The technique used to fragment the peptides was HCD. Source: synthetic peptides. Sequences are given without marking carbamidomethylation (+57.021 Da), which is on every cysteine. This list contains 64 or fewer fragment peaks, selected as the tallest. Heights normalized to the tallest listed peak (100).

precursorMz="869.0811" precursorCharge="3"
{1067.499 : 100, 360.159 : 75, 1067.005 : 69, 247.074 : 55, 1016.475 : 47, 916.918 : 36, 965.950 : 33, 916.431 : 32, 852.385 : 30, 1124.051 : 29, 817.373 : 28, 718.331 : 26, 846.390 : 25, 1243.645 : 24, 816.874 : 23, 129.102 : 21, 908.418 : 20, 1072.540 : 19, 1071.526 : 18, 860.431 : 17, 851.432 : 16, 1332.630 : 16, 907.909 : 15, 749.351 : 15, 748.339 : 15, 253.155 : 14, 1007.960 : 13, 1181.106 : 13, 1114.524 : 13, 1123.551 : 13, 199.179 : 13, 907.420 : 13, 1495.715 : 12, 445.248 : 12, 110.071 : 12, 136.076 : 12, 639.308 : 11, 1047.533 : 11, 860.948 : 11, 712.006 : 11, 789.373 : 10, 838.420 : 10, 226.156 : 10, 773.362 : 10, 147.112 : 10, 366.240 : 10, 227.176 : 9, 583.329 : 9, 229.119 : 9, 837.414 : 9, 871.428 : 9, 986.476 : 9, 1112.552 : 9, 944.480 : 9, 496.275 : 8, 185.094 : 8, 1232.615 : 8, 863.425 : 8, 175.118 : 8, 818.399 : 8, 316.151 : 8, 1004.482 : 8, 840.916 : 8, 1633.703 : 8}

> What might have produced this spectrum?
MDLLTTVQAHYTCPKGAPAQSCR
Est. probability: 0.99

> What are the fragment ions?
{"y1": 175.118, "y6": 718.331, "y7": 789.373, "y8": 846.390, "y10": 1071.526, "y12": 1332.630, "y13^2": 748.339, "y14^2": 816.874, "y15^2": 852.385, "y16^2": 916.431, "y17^2": 965.950, "y18^2": 1016.475, "y19^2": 1067.005, "y20^2": 1123.551, "b2": 247.074, "b3": 360.159, "y16-H2O^2": 907.420, "y16-NH3^2": 907.909, "y18-NH3^2": 1007.960, "y20-H2O^2": 1114.524, "b15-H2O^2": 871.428, "int(LL-CO)": 199.179, "int(PK)": 226.156, "int(LL)": 227.176, "int(DL)": 229.119, "immonium H": 110.071, "immonium Y": 136.076, "y14^2 M+1": 817.373, "y16-NH3^2 M+1": 908.418, "y19^2 M+1": 1067.499, "y20^2 M+1": 1124.051}

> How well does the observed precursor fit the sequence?
The theoretical m/z is 869.0822, which gives an error of -1.2 ppm.

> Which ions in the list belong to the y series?
y1, y6, y7, y8, y10, y12, y13, y14, y15, y16, y17, y18, y19 and y20.

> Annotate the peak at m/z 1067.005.
m/z 1067.005 = y19^2; the last 19 residues (TTVQAHYTCPKGAPAQSCR), charge 2+.